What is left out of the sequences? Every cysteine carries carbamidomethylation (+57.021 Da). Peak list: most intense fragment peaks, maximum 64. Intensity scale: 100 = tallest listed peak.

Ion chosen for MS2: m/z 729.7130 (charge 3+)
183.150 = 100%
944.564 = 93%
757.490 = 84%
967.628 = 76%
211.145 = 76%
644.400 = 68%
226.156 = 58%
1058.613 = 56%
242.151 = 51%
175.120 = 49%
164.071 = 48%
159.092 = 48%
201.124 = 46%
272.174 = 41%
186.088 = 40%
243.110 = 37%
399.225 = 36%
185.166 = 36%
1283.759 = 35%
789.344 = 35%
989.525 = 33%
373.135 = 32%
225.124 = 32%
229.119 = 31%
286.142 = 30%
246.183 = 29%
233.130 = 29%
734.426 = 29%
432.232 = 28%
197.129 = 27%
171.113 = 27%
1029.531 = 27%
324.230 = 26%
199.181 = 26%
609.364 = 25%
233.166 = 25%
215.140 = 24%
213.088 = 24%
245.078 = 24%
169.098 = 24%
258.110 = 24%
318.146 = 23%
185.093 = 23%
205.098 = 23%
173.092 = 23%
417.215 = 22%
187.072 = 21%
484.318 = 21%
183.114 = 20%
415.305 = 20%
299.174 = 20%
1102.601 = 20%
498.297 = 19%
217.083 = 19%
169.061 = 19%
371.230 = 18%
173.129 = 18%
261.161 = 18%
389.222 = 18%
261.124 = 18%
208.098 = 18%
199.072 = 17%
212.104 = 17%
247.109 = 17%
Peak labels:
  246.183 y2
  644.400 y6
  757.490 y7
  967.628 y9
  484.318 y9^2
  258.110 b3
  373.135 b4
  789.344 b8
Putative peptide: AGEDPYGVESNTPIIGLDLVK
Certainty: fairly high
Modifications: none
Elemental formula: C97H155N23O34
Precursor mass error: +3.0 ppm
Explained intensity: 17%
Neutral mass: 2186.117 Da
Order not fixed by the main ion series: A1-E3, P5-V8, E9-T12, P13-I14, G16-L19, V20-K21

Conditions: The study's record names Candidatus Kuenenia stuttgartensis and Candidatus Brocadia sapporoensis. Conditions of this sample: material: enrichment culture biomass. Enzyme used for proteolysis: trypsin. Tandem mass spectra were obtained on Q Exactive by means of HCD fragmentation.